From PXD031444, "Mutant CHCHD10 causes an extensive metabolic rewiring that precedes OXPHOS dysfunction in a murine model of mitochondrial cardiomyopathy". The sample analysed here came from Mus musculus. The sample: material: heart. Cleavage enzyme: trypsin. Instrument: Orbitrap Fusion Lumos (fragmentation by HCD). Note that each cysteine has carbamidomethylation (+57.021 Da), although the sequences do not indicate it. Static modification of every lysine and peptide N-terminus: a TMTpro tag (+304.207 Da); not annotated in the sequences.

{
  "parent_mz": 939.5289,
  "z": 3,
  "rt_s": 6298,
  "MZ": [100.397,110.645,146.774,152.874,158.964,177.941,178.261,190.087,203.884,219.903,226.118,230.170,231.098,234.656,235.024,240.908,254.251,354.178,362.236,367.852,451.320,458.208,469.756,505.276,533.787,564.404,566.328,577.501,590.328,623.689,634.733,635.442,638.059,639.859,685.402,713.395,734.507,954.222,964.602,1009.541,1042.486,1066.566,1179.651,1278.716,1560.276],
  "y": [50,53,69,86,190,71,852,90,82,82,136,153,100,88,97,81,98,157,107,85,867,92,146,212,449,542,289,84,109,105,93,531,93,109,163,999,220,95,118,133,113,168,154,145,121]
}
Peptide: GFGFPQAGLVTEACITEVAIK, fairly confident, 90%
PTMs: only the fixed ones
Molecular formula: C116[13C]14H208N26[15N]4O36S
Monoisotopic mass: 2815.5439 Da
Precursor mass error: +7.4 ppm
Matched intensity: 54%
Cleavages seen: 12 of 20
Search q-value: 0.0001
Source protein: Aldehyde oxidase 1 (Aox1, O54754)
Residues: 917-937
Order not shown by the fragments: F2-G3, P5-A7, T11-I15, T16-E17
Ions assigned:
internal PQ	226.118
internal TE	231.098
internal PQAG	354.178
b1	362.236
y1	451.320
y2	564.404
b3	566.328
y3	635.442
a4	685.402
b4	713.395
y4	734.507
y6	964.602
b7	1009.541
b8	1066.566
b9	1179.651
b10	1278.716